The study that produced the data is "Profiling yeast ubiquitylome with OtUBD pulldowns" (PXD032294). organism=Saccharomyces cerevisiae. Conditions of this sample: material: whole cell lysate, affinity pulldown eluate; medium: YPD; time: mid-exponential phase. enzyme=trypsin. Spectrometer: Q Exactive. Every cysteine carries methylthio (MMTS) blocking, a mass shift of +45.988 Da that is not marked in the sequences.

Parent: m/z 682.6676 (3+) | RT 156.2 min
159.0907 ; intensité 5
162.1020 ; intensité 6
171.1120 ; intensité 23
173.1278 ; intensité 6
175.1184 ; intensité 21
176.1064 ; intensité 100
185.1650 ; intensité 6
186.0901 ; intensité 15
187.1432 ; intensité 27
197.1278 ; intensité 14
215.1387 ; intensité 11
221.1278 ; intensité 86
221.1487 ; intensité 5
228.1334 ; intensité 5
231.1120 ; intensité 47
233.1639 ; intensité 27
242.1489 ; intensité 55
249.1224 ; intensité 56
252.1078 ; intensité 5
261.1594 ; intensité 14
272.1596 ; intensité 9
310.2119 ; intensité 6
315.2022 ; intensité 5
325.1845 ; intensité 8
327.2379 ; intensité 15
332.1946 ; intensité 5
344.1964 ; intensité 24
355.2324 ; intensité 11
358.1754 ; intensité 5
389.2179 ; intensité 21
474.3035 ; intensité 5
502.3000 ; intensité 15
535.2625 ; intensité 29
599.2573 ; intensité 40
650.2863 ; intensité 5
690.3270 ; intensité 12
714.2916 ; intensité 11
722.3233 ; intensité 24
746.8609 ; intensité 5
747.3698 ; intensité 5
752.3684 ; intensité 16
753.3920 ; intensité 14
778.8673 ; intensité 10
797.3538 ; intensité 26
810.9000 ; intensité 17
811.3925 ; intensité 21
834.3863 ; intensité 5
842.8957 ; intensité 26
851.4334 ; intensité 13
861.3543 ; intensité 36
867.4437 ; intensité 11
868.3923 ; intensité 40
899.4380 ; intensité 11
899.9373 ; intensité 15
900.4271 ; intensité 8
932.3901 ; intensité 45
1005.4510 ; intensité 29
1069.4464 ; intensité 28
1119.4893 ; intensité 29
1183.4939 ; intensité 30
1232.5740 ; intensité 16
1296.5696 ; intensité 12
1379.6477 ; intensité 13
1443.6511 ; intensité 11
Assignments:
y1 175.1184
y4 599.2573
y5 714.2916
y6 861.3543
y7 932.3901
y8 1069.4464
y9 1183.4939
y10 1296.5696
y11 1443.6511
y11^2+ 722.3233
y12^2+ 778.8673
y14^2+ 842.8957
y15^2+ 899.4380
b2 249.1224
y4-CH4SO 535.2625
y5-CH4SO 650.2863
y6-CH4SO 797.3538
y7-CH4SO 868.3923
y8-CH4SO 1005.4510
y9-CH4SO 1119.4893
y10-CH4SO 1232.5740
y11-CH4SO 1379.6477
y11-CH4SO^2+ 690.3270
y14-CH4SO^2+ 810.9000
y14-NH3^2+ 834.3863
y15-CH4SO^2+ 867.4437
b2-H2O 231.1120
b3-H2O 344.1964
a2 221.1278
internal-IG 171.1120
internal-TI-CO 187.1432
internal-TI-H2O 197.1278
internal-TI 215.1387
internal-LN 228.1334
internal-IF-CO 233.1639
internal-IGA 242.1489
internal-NH 252.1078
internal-IF 261.1594
internal-TIG 272.1596
internal-AIF 332.1946
internal-IGAI 355.2324
internal-GAIF 389.2179
y15^2+ isotope 899.9373
Peptide: FTIGAIFLNHAFDYM(+15.99)NR
Match probability: 99%
Calculated mass: 2044.9829 Da; Cleavages seen: 12 of 16; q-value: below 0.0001; Protein match: Cell division control protein 53 (CDC53, Q12018); Neutral mass: 2044.981 Da; Order taken from the database: F1-T2, G4-A5, Y14-N16